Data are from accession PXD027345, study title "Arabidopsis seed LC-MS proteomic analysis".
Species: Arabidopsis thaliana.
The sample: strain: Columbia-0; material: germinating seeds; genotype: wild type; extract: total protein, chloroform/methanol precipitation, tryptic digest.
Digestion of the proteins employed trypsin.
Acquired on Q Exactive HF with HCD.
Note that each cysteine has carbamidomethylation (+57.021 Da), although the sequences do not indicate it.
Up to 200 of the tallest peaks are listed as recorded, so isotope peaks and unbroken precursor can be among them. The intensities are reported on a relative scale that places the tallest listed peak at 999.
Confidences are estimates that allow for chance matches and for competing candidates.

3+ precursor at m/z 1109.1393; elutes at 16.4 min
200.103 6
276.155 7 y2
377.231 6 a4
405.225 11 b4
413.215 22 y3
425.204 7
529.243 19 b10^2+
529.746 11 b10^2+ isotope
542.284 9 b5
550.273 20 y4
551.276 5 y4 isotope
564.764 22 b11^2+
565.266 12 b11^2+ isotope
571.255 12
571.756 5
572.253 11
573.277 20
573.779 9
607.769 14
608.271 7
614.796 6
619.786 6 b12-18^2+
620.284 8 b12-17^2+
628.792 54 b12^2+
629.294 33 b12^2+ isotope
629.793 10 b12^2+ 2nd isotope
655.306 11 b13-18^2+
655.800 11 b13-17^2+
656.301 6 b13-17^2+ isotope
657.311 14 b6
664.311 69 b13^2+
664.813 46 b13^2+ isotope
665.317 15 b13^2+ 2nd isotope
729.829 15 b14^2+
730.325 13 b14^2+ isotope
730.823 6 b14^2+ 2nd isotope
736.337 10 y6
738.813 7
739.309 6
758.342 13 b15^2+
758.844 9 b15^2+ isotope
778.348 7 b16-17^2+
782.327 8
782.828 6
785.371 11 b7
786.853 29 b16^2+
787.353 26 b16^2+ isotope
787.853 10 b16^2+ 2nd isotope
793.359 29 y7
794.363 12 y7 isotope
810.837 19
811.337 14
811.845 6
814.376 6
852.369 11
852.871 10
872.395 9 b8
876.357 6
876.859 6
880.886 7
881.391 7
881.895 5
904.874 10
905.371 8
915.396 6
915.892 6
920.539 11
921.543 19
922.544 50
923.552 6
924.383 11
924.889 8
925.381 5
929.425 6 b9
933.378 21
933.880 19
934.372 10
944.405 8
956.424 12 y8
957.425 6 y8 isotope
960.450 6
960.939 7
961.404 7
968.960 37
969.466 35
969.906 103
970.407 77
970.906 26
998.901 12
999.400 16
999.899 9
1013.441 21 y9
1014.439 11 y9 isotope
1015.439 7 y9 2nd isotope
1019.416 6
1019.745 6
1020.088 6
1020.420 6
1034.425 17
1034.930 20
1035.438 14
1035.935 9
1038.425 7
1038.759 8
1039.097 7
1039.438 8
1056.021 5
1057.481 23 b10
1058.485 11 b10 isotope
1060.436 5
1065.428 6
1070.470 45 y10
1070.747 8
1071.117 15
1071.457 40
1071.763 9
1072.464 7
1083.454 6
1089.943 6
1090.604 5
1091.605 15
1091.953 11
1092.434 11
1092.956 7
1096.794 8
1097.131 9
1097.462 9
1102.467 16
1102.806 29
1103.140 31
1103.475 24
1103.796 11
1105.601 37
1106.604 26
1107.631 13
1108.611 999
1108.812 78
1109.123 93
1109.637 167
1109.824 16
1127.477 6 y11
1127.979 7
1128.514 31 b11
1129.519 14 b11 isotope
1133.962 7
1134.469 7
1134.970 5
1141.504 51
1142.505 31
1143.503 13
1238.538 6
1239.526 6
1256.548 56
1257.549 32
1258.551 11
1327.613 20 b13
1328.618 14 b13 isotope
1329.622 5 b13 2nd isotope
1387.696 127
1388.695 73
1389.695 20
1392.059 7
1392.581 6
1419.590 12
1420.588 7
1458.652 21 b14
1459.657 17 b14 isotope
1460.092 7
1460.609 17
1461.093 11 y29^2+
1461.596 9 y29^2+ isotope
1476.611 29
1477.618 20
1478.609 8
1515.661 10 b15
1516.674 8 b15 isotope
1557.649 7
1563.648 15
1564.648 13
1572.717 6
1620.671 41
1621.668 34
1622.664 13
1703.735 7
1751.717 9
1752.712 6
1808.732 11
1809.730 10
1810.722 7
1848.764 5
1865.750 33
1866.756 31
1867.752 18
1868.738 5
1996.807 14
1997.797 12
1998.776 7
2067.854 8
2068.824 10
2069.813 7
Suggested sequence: LPGHHDQSGQAQAMGGM[Oxidation]GSGYDGGGYGGEHHEK, 0.99
Bond coverage: 22 of 32
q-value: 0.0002
Measured neutral mass: 3324.396 Da